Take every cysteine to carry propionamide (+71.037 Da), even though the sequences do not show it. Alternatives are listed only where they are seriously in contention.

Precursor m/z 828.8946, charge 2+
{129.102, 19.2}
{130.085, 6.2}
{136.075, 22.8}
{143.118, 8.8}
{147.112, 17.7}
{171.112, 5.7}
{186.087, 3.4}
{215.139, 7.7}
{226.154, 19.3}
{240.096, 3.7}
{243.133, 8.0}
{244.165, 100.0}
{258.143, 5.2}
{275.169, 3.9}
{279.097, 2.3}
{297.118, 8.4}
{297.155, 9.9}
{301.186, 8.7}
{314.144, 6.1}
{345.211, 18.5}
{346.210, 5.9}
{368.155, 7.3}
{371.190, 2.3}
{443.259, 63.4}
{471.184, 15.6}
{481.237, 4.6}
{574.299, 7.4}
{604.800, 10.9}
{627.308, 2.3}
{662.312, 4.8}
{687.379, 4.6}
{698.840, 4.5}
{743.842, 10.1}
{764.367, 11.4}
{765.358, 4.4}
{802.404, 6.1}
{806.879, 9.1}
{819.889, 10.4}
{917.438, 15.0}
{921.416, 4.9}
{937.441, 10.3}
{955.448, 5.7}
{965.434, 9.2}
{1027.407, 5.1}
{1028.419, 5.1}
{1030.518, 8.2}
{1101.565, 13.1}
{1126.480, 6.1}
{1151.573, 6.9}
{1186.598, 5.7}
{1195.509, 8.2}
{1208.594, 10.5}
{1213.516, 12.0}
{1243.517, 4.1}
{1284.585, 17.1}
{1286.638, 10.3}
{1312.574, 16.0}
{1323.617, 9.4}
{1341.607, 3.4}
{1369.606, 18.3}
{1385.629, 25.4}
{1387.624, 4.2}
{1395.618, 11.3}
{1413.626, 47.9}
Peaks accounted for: none made
Peptide call: unknown
Measured neutral mass: 1655.775 Da

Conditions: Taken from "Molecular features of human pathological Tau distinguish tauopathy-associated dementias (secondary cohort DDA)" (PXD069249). The sample material stems from Homo sapiens. Recorded for this sample: material: brain tissue, Brodmann area 39; extract: sarkosyl-insoluble fraction; clinical group: progressive supranuclear palsy. Digestion was done with trypsin. Spectra were acquired by HCD fragmentation; the instrument was Q Exactive HF.